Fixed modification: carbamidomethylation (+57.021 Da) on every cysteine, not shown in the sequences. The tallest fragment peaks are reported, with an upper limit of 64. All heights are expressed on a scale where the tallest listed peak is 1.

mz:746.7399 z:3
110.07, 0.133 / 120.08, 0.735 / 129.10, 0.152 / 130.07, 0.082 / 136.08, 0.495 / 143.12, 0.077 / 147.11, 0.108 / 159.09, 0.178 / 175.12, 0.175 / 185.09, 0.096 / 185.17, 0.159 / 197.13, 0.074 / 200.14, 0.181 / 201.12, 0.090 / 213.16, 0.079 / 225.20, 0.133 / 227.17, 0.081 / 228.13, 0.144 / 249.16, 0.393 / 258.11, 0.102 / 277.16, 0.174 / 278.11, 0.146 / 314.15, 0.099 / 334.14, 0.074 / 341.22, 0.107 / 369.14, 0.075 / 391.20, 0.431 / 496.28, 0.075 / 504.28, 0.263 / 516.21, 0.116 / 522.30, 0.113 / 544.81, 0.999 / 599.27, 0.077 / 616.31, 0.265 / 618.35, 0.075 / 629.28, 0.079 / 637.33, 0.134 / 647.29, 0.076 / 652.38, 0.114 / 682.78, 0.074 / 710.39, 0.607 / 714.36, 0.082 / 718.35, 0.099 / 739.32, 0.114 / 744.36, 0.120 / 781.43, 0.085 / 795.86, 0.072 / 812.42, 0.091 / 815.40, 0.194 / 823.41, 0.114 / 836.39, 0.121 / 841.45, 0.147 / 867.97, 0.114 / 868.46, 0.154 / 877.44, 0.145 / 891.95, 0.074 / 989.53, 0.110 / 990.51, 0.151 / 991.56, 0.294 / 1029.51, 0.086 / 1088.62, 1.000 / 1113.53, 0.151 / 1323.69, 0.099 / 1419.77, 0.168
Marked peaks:
ion	m/z
y1+	175.12
y5+	652.38
y6+	781.43
y8+	991.56
y8++	496.28
y9+	1088.62
y9++	544.81
y10++	618.35
y12+	1419.77
y12++	710.39
b2+	277.16
b3+	391.20
b4+	504.28
a2+	249.16
PS internal	185.09
NL-CO internal	200.14
LS internal	201.12
LL internal	227.17
NL internal	228.13
YN internal	278.11
NLL internal	341.22
Imm-H	110.07
Imm-F	120.08
Imm-Y	136.08
Best match: LYNLLSDPSFPPLEHNIIR
Estimated probability: 0.90
Formula: C104H160N26O29
Calculated mass: 2237.1845 Da
Matched intensity: 61%
Bond coverage: 10 of 18
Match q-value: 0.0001
Protein's organism: Scophthalmus maximus

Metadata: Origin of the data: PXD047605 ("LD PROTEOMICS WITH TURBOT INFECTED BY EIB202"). The sample comes from Scophthalmus maximus. Digested with trypsin. Run on Q Exactive HF, fragmented with HCD.